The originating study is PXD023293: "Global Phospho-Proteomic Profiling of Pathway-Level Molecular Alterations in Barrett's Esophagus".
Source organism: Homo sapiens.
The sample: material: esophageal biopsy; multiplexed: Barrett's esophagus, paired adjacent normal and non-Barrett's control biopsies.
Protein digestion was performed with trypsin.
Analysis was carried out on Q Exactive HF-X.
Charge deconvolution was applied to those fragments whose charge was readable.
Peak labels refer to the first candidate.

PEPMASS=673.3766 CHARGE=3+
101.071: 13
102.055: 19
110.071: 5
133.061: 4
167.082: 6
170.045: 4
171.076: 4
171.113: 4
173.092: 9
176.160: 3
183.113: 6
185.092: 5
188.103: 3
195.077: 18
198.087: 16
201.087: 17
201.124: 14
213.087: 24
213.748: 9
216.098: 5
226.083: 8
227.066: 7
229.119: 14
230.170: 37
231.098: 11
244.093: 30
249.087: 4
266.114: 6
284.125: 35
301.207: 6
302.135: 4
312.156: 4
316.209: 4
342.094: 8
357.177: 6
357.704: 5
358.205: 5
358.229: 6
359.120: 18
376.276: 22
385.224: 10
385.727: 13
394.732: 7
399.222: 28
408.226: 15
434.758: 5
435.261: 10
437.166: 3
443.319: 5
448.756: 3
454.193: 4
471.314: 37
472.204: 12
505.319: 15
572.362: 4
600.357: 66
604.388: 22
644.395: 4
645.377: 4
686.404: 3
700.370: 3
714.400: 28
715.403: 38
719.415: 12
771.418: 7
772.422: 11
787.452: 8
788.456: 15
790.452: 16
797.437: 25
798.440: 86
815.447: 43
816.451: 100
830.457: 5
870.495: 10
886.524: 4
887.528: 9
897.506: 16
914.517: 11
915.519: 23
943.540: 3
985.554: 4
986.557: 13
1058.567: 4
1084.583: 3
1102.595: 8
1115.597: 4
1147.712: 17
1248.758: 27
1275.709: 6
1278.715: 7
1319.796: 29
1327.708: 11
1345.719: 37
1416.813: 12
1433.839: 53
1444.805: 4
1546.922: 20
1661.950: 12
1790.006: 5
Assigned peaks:
101.071,imm Q
102.055,imm E
201.124,a2
229.119,b2
230.170,whole tag
357.177,b3
359.120,internal DQD
376.276,y1
454.193,b4-H2O
472.204,b4
505.319,y2
604.388,y3
644.395,internal NATK[TMT6plex]
645.377,internal TK[TMT6plex]AD
719.415,y4
790.452,y5
1147.712,y6
1248.758,y7
1319.796,y8
1416.813,y9-NH3
1433.839,y9
1546.922,y10
1661.950,y11
1790.006,y12
Suggested sequence: LDQDINATK[TMT6plex]ADVEK[TMT6plex] (secure)
Molecular formula: C81[13C]8H150N20[15N]2O30
Theoretical neutral mass: 2017.1097 Da
Share of listed intensity explained: 28%
Bond coverage: 12 of 13
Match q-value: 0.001
Protein match: Cdc42-interacting protein 4 (TRIP10, Q15642)
Observed mass: 2017.108 Da